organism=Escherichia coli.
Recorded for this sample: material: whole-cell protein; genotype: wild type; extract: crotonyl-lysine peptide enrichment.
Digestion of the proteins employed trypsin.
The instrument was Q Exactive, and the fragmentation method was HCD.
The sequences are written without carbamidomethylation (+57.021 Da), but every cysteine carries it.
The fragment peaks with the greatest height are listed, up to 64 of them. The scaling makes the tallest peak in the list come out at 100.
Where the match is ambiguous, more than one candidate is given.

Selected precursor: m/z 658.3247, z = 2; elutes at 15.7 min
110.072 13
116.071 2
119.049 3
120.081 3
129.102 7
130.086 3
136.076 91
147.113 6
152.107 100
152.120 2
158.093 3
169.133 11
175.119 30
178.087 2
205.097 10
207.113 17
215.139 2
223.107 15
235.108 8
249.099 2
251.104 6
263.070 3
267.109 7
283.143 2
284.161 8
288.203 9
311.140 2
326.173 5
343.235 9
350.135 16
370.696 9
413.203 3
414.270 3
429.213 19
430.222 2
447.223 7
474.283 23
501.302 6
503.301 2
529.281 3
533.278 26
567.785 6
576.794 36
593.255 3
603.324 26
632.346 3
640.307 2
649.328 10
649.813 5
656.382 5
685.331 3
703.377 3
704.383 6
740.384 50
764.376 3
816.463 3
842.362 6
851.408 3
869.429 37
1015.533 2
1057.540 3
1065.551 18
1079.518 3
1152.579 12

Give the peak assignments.
175.119  y1+ +R
288.203  y2+ +L
474.283  y3+ +W
603.324  y4+ +E
740.384  y5+ +H
370.696  y5++
869.429  y6+ +E
1065.551  y7+ +K[Crotonyl]
533.278  y7++
1152.579  y8+ +S
576.794  y8++
251.104  b2+ +YS
447.223  b3+ +K[Crotonyl]
842.362  b6+ +EHE
158.093  y1-NH3+
567.785  y8-H2O++
429.213  b3-H2O+
223.107  a2+
649.813  prec-NH3++
249.099  internal EH-H2O
267.109  internal EH
284.161  internal SK[Crotonyl]
326.173  internal K[Crotonyl]E
413.203  internal SK[Crotonyl]E
110.072  immonium H
136.076  immonium Y

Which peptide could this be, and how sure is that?
YSK[Crotonyl]EHEWLR - secure, 99%

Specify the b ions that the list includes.
b2, b3 and b6.